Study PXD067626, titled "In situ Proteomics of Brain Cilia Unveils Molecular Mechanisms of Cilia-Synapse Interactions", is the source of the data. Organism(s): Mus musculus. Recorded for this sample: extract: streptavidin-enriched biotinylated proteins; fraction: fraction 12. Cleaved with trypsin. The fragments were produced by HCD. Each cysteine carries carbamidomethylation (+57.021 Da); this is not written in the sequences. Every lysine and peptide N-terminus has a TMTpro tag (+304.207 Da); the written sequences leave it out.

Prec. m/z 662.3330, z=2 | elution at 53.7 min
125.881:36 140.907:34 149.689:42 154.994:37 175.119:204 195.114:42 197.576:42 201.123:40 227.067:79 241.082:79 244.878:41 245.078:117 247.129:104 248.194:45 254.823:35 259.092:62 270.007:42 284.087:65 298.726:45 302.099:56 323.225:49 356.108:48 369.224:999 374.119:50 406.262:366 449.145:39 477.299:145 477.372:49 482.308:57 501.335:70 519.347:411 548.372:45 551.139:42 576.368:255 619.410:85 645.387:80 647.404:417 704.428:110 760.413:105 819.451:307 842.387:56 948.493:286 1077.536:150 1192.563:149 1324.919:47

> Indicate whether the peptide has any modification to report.
No.

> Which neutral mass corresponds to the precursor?
Neutral mass: 1322.651 Da; formula: (m/z − 1.00728) × 2.

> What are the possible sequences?
TIQGDEEDL
Confidence: confident, 99%

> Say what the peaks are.
227.067: int DE-H2O, 241.082: int EE-H2O, 245.078: int DE, 247.129: y2, 259.092: int EE, 284.087: int GDE-H2O, 302.099: int GDE, 356.108: int DEE-H2O, 374.119: int DEE, 406.262: b1, 501.335: b2-H2O, 519.347: b2, 619.410: a3, 647.404: b3, 704.428: b4, 819.451: b5, 948.493: b6, 1077.536: b7, 1192.563: b8

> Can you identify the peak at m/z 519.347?
m/z 519.347 = b2; the first 2 residues (TI), charge 1+.

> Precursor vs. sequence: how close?
The computed m/z is 662.3336; the error is therefore -0.9 ppm.